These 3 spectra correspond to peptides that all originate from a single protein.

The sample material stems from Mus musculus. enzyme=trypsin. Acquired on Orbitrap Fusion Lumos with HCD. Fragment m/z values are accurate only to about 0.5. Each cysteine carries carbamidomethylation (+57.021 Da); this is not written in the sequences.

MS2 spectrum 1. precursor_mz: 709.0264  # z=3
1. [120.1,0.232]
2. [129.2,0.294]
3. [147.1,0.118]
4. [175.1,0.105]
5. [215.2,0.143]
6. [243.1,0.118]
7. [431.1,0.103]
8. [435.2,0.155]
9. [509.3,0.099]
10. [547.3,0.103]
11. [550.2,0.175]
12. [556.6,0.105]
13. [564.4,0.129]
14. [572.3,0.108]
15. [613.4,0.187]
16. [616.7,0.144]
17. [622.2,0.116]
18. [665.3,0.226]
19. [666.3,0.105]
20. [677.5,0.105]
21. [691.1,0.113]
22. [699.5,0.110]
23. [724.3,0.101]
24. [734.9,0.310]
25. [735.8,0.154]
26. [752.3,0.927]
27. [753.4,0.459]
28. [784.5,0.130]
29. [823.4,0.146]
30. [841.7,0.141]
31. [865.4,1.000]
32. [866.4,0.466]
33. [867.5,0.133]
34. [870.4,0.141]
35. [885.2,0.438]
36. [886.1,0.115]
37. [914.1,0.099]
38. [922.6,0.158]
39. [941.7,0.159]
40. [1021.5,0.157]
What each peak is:
120.1 imm F
175.1 y1
435.2 y3
509.3 b9^2
550.2 y4
572.3 b11-18^2
665.3 y5
666.3 y5 M+1
699.5 b6
752.3 y6
753.4 y6 M+1
865.4 y7
866.4 y7 M+1
870.4 b8
1021.5 y9
Candidate sequences:
* IKQQNSGNFSGVISDDLFR (very high, 99%)

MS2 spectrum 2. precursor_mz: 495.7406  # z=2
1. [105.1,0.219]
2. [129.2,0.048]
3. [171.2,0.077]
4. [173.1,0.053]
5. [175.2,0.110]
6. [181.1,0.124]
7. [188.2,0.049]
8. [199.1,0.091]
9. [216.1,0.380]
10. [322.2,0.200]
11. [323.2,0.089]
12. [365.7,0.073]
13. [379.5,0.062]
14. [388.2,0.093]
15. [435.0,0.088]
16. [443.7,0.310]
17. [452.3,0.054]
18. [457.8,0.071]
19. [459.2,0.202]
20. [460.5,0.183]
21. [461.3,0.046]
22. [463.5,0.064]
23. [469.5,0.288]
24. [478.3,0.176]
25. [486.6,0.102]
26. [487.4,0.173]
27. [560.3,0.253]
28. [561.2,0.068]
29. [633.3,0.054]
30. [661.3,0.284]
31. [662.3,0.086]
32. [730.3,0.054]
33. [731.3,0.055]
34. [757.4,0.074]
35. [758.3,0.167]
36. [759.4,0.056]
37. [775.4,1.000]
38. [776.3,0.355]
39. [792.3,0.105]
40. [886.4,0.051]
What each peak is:
175.2 y1
188.2 a2
199.1 b2-17
216.1 b2
322.2 y2
388.2 y6^2
452.3 y7^2
459.2 y3
486.6 precursor-18^2
560.3 y4
561.2 y4 M+1
661.3 y5
662.3 y5 M+1
757.4 y6-18
758.3 y6-17
759.4 y6-17 M+1
775.4 y6
776.3 y6 M+1
886.4 y7-17
Candidate sequences:
* SQNTTHFR (very high, 99%)

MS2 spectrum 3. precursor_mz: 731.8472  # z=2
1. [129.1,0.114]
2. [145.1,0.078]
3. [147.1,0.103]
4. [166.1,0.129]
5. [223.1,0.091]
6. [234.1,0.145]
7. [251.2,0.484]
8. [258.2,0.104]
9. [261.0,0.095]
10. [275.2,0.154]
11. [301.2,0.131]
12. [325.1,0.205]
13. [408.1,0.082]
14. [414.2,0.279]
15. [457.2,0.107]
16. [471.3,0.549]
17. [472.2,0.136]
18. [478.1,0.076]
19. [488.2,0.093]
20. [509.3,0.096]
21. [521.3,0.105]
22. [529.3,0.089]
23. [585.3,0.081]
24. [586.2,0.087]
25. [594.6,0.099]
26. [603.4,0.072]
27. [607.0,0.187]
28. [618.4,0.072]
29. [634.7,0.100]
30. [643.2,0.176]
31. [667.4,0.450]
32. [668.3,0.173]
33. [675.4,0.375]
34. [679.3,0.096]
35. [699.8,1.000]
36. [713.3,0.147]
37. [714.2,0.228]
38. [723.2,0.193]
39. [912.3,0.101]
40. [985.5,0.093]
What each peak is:
129.1 y1-18
147.1 y1
223.1 a2
251.2 b2
258.2 y2-17
275.2 y2
414.2 b3
478.1 b7^2
509.3 y4
521.3 b8^2
607.0 y9^2
675.4 y10^2
679.3 b5
912.3 y7
Candidate sequences:
* IHYHQM[Oxidation]QSFQK (very high, 99%)

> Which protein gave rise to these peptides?
Cholesterol side-chain cleavage enzyme, mitochondrial (Cyp11a1, Q9QZ82).

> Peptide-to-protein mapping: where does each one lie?
IHYHQMQSFQK (71-81), IKQQNSGNFSGVISDDLFR (183-201), SQNTTHFR (440-447).

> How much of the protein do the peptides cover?
Covered: 38 of 526 residues = 7%.